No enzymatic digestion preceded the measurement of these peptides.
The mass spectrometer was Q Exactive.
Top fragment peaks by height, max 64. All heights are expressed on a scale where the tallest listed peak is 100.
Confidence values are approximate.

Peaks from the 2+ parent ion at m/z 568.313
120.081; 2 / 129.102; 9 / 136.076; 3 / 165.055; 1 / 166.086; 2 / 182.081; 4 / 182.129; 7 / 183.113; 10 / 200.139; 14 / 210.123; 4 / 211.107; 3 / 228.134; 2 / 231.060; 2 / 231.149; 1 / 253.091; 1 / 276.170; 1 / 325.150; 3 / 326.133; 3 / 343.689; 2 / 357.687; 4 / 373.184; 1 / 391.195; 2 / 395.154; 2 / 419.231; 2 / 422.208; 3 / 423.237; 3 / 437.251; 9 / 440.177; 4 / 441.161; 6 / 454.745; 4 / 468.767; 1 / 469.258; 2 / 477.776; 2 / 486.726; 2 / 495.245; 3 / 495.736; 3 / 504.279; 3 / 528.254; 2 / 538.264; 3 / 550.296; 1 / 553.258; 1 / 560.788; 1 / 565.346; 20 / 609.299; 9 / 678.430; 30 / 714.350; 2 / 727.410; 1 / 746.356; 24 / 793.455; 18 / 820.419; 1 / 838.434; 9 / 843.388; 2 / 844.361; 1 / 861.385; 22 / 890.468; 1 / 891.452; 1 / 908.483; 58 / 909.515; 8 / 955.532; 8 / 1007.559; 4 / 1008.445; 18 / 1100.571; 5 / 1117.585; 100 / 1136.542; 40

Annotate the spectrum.
m/z 136.076: Y immonium
m/z 182.081: y1
m/z 200.139: a2
m/z 210.123: b2-18
m/z 211.107: b2-17
m/z 228.134: b2
m/z 231.060: internal DD
m/z 325.150: b3-18
m/z 326.133: b3-17
m/z 419.231: b7-18(2+)
m/z 437.251: y3
m/z 440.177: b4-18
m/z 441.161: b4-17
m/z 454.745: y7(2+)
m/z 468.767: b8-18(2+)
m/z 469.258: b8-17(2+)
m/z 477.776: b8(2+)
m/z 504.279: y8(2+)
m/z 553.258: b5-18
m/z 565.346: y4
m/z 678.430: y5
m/z 793.455: y6
m/z 838.434: b7-17
m/z 890.468: y7-18
m/z 891.452: y7-17
m/z 908.483: y7
m/z 1007.559: y8

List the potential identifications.
QVDDIKRVY
Estimated probability: 0.99
Probable second peptide in the scan: KFDHADRTF, charge 2, m/z 568.78; its peaks: y1 166.086, b2 276.170, b3 391.195, y3 423.237, b4 528.254, y4 538.264, y5 609.299, y6 746.356, y7 861.385